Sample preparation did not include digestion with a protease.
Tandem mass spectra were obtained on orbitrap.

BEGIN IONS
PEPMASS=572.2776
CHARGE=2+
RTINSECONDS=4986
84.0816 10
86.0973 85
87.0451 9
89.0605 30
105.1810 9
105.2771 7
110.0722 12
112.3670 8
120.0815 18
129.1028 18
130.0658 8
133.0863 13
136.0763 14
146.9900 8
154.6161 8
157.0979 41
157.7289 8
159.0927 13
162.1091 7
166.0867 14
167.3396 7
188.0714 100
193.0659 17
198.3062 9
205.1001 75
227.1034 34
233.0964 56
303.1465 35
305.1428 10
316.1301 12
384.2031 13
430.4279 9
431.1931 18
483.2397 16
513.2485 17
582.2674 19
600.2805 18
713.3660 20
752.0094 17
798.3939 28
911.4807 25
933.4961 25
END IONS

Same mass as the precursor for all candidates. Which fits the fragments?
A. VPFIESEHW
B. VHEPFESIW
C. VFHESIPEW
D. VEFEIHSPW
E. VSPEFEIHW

Option C.

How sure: secure, 99%
Ion assignments:
86.0973 imm(L/I)
110.0722 imm(H)
120.0815 imm(F)
159.0927 imm(W)
205.1001 y1
316.1301 y2-H2O
384.2031 b3
431.1931 y3
513.2485 b4
582.2674 b5-H2O
600.2805 b5
713.3660 b6